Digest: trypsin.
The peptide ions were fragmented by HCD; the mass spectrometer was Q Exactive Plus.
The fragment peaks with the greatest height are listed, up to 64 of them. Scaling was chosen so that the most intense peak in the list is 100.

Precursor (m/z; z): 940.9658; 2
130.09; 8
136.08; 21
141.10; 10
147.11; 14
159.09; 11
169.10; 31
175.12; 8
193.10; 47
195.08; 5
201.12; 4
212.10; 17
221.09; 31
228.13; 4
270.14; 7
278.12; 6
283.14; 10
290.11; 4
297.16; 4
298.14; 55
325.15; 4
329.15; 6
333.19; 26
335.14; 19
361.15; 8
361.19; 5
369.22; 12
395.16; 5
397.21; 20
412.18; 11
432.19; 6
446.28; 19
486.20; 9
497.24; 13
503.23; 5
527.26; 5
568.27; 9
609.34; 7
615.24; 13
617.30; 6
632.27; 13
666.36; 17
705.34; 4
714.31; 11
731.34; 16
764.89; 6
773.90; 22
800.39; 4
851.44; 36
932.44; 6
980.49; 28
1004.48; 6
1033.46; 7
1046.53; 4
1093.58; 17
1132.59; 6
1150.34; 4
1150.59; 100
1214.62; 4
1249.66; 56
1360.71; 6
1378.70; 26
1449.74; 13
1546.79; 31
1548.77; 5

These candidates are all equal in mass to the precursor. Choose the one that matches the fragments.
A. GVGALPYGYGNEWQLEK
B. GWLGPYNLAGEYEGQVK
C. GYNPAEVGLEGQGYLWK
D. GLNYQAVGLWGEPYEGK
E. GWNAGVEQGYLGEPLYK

Answer C: GYNPAEVGLEGQGYLWK.

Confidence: 0.99
Interpreted peaks: 147.11 = y1, 333.19 = y2, 446.28 = y3, 609.34 = y4, 666.36 = y5, 851.44 = y7, 980.49 = y8, 1093.58 = y9, 1150.59 = y10, 1249.66 = y11, 1378.70 = y12, 1449.74 = y13, 1546.79 = y14, 773.90 = y14^2, 221.09 = b2, 335.14 = b3, 432.19 = b4, 503.23 = b5, 632.27 = b6, 731.34 = b7, 130.09 = y1-NH3, 1132.59 = y10-H2O, 1360.71 = y12-H2O, 764.89 = y14-H2O^2, 486.20 = b5-NH3, 615.24 = b6-NH3, 714.31 = b7-NH3, 193.10 = a2, 932.44 = p-NH3^2, 141.10 = internal PA-CO, 169.10 = internal PA, 212.10 = internal NP, 278.12 = internal YN, 283.14 = internal NPA, 298.14 = internal PAE, 397.21 = internal PAEV, 412.18 = internal NPAE, 136.08 = immonium Y, 159.09 = immonium W